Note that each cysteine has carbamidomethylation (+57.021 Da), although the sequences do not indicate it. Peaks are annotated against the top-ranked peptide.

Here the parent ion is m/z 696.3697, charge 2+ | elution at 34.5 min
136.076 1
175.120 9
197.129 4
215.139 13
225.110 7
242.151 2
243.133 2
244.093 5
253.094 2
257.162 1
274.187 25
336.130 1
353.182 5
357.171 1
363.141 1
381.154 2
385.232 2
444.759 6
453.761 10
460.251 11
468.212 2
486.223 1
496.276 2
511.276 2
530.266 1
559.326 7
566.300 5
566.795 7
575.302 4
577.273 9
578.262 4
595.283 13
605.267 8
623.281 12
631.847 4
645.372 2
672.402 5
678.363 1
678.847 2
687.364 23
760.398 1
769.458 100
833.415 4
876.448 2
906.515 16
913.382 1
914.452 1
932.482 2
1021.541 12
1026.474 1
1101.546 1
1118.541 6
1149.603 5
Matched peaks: 175.120 y1 | 215.139 a2 | 242.151 LQ internal | 243.133 b2 | 244.093 QD internal | 253.094 DH internal | 257.162 y2-NH3 | 274.187 y2 | 353.182 b3-H2O | 381.154 QDH internal | 385.232 y7++ | 444.759 y8-H2O++ | 453.761 y8++ | 460.251 y4 | 468.212 b4-H2O | 486.223 b4 | 496.276 PLVGE internal | 511.276 y9++ | 559.326 y5 | 566.300 y10-H2O++ | 566.795 y10-NH3++ | 575.302 y10++ | 595.283 a5 | 605.267 b5-H2O | 623.281 b5 | 631.847 y11++ | 672.402 y6 | 687.364 precursor-H2O++ | 769.458 y7 | 833.415 b7 | 906.515 y8 | 932.482 b8 | 1021.541 y9 | 1118.541 b10 | 1149.603 y10
Peptide: ELQDHPLVGEVR (near certain)
Modified residues: none
Formula: C60H98N18O20
Monoisotopic mass: 1390.7205 Da
Share of listed intensity explained: 89%
Cleavages seen: 10 of 11
Source protein: Aminotransferase, class III (BruAb1_0186, Q57FI7)
Stretches of unproven order: G9-E10

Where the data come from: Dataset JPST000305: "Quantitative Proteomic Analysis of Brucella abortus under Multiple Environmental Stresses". This one is from Brucella abortus. Brucella abortus was exposed for 3 h to seven single stresses (serum, nutrient starvation, acid/heat/salt/osmotic, peroxide/nitric oxide, oxygen deficiency, iron limitation, polymyxin B) and a combined multi-stress, then compared with a control grown in tryptic soy broth. Label-free proteomics quantified the proteome changes, with two biological and two technical replicates per condition. Sample conditions: strain: 104-M; material: cells. For digestion, trypsin was used. The experiment used Q Exactive as its mass spectrometer.